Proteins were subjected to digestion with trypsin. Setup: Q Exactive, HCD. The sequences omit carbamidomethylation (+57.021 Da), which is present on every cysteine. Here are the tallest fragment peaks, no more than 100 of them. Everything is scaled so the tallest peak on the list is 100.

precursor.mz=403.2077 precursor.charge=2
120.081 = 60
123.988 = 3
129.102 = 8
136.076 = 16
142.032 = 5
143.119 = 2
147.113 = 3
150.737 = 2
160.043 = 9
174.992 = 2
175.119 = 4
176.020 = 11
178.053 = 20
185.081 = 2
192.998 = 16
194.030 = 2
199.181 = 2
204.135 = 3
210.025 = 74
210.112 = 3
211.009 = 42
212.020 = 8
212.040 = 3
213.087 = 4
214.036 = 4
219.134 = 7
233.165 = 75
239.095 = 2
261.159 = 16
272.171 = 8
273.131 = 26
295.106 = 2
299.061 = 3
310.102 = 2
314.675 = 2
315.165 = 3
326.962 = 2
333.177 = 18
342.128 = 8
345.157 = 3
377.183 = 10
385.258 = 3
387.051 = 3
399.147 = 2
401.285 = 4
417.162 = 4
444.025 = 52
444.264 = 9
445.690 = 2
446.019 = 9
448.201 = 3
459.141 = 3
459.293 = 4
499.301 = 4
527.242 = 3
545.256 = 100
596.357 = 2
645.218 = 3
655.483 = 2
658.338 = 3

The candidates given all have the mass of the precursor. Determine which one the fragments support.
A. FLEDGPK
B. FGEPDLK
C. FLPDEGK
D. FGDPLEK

Option: C; peptide: FLPDEGK.

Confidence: very strong
Fragment assignments: 120.081 = immonium F, 129.102 = y1-H2O, 147.113 = y1, 204.135 = y2, 213.087 = internal PD, 233.165 = a2, 261.159 = b2, 273.131 = y5(2+), 315.165 = y3-H2O, 333.177 = y3, 342.128 = internal PDE, 399.147 = internal PDEG, 448.201 = y4, 527.242 = y5-H2O, 545.256 = y5, 658.338 = y6